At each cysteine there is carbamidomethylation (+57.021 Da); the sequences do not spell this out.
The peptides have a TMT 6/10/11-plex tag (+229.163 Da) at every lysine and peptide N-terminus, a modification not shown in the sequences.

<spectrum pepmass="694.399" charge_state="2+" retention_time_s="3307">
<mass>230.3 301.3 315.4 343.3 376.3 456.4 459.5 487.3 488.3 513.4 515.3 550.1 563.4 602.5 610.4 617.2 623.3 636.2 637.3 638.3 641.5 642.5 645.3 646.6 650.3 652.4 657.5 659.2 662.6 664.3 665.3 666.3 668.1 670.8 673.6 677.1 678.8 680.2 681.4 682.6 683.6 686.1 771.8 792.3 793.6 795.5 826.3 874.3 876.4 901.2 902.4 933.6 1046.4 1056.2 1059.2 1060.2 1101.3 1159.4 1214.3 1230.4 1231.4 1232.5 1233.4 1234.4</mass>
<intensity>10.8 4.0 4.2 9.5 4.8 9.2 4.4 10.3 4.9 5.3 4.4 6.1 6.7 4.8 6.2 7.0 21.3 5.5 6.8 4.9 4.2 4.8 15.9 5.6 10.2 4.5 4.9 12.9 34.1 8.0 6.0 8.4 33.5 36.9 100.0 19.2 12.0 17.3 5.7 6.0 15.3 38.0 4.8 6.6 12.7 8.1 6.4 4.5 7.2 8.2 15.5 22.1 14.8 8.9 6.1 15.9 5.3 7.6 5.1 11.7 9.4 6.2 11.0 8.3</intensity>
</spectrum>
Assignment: VGTPSQGPFLR
Match confidence: tentative, 50%
Other contenders: none close
Fragment ions: 301.3 a1, 459.5 a3, 487.3 b3, 515.3 y4-17, 901.2 y8

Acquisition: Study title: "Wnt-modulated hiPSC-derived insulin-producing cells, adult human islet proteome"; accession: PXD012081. The sample is from Homo sapiens. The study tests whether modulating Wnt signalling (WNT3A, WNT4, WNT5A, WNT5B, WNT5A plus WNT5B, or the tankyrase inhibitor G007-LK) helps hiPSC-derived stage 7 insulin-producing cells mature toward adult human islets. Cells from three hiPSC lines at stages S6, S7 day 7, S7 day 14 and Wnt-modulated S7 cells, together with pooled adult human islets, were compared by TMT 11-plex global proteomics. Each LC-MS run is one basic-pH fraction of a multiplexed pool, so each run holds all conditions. Digestion enzyme: trypsin. Precursors were fragmented using CID; instrument: Orbitrap Fusion. MS2 resolution: low (0.5 m/z tolerance).